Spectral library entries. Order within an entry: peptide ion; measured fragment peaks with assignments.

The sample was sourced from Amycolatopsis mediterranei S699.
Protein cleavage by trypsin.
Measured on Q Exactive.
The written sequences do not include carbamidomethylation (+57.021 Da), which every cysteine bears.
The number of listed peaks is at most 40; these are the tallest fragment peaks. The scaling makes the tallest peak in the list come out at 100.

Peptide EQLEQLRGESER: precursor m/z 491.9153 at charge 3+
(102.055, 14) <a1>;
(110.072, 4);
(120.081, 4);
(129.066, 32);
(136.077, 10);
(147.076, 4);
(154.086, 10);
(158.092, 3) <y1-17>;
(175.119, 20) <y1>;
(178.053, 5);
(197.128, 15);
(200.103, 4);
(209.332, 6);
(210.026, 6);
(212.102, 5);
(223.071, 5);
(240.097, 33) <b2-18>;
(254.150, 5);
(258.111, 5) <b2>;
(268.109, 5);
(285.135, 17);
(288.192, 5);
(308.160, 12);
(336.154, 4);
(353.181, 3) <b3-18>;
(367.182, 11) <y6^2>;
(385.215, 8);
(391.190, 4) <y3>;
(423.726, 20) <y7^2>;
(479.239, 6) <y8-17^2>;
(487.754, 48) <y8^2>;
(534.757, 4);
(543.270, 18) <y9-18^2>;
(552.276, 88) <y9^2>;
(575.368, 3);
(577.258, 10) <y5>;
(590.808, 3);
(608.817, 100) <y10^2>;
(664.331, 14) <y11-17^2>;
(698.394, 39)
Probability correct: 99%